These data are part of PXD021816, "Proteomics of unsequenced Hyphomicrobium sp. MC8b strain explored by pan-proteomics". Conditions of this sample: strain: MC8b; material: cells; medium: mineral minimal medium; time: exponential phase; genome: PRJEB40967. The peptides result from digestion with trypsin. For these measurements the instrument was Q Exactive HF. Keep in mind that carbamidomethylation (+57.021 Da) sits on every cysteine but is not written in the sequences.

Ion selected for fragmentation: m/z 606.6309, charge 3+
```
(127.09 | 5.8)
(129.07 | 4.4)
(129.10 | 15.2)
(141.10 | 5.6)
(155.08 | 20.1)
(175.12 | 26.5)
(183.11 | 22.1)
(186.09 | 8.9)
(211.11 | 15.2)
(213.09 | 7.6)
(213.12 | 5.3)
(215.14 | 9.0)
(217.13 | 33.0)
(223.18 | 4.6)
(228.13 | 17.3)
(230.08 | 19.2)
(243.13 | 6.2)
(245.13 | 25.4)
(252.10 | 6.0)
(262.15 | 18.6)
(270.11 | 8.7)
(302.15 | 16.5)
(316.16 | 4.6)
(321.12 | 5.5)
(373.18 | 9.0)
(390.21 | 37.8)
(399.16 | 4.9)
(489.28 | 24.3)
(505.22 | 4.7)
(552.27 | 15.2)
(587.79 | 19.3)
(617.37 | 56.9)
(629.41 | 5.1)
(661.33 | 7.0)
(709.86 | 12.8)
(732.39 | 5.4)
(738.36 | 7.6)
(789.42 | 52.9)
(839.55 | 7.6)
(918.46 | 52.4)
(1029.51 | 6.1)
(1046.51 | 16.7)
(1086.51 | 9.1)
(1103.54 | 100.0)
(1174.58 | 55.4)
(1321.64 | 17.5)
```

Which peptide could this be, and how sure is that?
INDGPFAGQEGDKVQSR (prob. 0.99)

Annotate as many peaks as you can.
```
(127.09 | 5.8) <int(GP-CO)>
(129.07 | 4.4) <int(AG)>
(129.10 | 15.2) <unknown>
(141.10 | 5.6) <unknown>
(155.08 | 20.1) <int(GP)>
(175.12 | 26.5) <y1>
(183.11 | 22.1) <unknown>
(186.09 | 8.9) <int(GQ)>
(211.11 | 15.2) <b2-NH3>
(213.09 | 7.6) <unknown>
(213.12 | 5.3) <unknown>
(215.14 | 9.0) <unknown>
(217.13 | 33.0) <unknown>
(223.18 | 4.6) <unknown>
(228.13 | 17.3) <b2>
(230.08 | 19.2) <int(ND)>
(243.13 | 6.2) <unknown>
(245.13 | 25.4) <y2-NH3>
(252.10 | 6.0) <unknown>
(262.15 | 18.6) <y2>
(270.11 | 8.7) <int(DGP)>
(302.15 | 16.5) <int(GPF)>
(316.16 | 4.6) <int(PFA)>
(321.12 | 5.5) <unknown>
(373.18 | 9.0) <y3-NH3>
(390.21 | 37.8) <y3>
(399.16 | 4.9) <unknown>
(489.28 | 24.3) <y4>
(505.22 | 4.7) <unknown>
(552.27 | 15.2) <y10++>
(587.79 | 19.3) <y11++>
(617.37 | 56.9) <y5>
(629.41 | 5.1) <unknown>
(661.33 | 7.0) <y12++>
(709.86 | 12.8) <y13++>
(732.39 | 5.4) <y6>
(738.36 | 7.6) <y14++>
(789.42 | 52.9) <y7>
(839.55 | 7.6) <unknown>
(918.46 | 52.4) <y8>
(1029.51 | 6.1) <y9-NH3>
(1046.51 | 16.7) <y9>
(1086.51 | 9.1) <y10-NH3>
(1103.54 | 100.0) <y10>
(1174.58 | 55.4) <y11>
(1321.64 | 17.5) <y12>
```

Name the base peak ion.
The peak at m/z 1103.54 is assigned to y10, which represents the last 10 residues (GQEGDKVQSR), charge 1+.

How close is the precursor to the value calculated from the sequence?
The error is +0.3 ppm, given a calculated m/z of 606.6307.

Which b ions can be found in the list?
b2.

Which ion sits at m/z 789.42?
For m/z 789.42, the assignment is y7: the last 7 residues (GDKVQSR), charge 1+.